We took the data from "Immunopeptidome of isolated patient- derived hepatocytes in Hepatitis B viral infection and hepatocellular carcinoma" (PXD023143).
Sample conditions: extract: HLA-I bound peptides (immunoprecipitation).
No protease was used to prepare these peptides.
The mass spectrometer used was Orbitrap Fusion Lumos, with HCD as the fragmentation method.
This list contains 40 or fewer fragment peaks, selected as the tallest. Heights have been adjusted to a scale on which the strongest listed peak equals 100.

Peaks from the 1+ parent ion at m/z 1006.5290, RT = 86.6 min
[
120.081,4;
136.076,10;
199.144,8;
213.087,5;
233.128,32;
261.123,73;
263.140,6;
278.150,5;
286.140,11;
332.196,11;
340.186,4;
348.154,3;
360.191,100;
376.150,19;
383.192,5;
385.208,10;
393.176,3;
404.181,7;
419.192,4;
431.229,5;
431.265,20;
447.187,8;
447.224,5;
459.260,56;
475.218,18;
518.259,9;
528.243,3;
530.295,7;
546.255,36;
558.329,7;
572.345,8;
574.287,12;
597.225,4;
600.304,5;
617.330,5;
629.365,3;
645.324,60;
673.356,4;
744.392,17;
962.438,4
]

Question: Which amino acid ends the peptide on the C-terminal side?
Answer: Methionine, written M.

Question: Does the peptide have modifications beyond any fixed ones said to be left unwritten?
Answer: None to report.

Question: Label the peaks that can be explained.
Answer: 263.140 (y2), 286.140 (b3), 383.192 (b4), 546.255 (b5), 645.324 (b6), 744.392 (b7), 528.243 (b5-H2O), 518.259 (a5), 617.330 (a6), 360.191 (internal PYV), 376.150 (internal DPY), 447.187 (internal ADPY), 459.260 (internal PYVV), 475.218 (internal DPYV), 572.345 (internal PYVVI), 136.076 (Y immonium)

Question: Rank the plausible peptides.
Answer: VADPYVVIM (very high, 99%)